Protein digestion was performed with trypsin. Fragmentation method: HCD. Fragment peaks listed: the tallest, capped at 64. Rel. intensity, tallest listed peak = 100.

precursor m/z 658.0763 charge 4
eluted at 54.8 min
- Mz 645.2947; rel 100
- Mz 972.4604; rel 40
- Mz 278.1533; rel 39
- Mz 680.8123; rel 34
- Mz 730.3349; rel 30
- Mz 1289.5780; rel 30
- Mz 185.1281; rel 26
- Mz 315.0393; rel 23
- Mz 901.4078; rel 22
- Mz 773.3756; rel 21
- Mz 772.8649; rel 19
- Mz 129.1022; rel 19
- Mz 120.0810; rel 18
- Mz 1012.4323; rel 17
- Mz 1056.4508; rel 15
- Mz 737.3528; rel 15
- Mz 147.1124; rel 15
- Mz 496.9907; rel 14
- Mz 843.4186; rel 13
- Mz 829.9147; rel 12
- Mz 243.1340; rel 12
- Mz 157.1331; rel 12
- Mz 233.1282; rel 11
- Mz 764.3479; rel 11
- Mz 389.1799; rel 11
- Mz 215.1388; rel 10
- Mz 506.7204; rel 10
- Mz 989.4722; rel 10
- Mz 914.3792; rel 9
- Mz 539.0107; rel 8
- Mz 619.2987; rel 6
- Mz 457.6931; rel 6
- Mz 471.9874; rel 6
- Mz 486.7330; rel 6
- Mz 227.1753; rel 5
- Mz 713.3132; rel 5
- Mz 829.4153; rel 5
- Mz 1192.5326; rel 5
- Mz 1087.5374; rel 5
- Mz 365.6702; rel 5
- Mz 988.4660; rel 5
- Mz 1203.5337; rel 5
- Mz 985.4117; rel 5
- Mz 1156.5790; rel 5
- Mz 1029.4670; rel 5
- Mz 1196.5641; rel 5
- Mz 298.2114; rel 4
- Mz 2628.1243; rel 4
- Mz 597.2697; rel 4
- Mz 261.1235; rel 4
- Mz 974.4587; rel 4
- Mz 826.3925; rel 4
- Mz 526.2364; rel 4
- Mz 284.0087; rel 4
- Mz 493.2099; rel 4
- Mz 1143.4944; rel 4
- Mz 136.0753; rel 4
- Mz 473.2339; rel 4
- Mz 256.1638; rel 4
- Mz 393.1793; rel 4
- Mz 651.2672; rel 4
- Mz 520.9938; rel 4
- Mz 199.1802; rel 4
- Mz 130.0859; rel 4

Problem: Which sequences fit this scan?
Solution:
1) KNTEEQLEIALAPYQHLEEDMK | 0.99

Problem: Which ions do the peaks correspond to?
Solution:
y1-18: 129.1022
y1-17: 130.0859
imm. Y: 136.0753
y1: 147.1124
IA-28 internal: 157.1331
IA internal: 185.1281
LE-28 internal: 215.1388
LE internal: 243.1340
ALA internal: 256.1638
y2-17: 261.1235
y2: 278.1533
IAL internal: 298.2114
b6^2: 365.6702
PYQ internal: 389.1799
y3: 393.1793
b4: 473.2339
b8^2: 486.7330
y8-17^2: 506.7204
PYQH internal: 526.2364
y10^2: 645.2947
y5: 651.2672
y11^2: 680.8123
b6-17: 713.3132
b6: 730.3349
y12^2: 737.3528
y6: 764.3479
y13^2: 772.8649
b7-17: 826.3925
y14^2: 829.4153
b7: 843.4186
y7: 901.4078
b8: 972.4604
y8-17: 1012.4323
y8: 1029.4670
b10: 1156.5790
y9: 1192.5326
y10: 1289.5780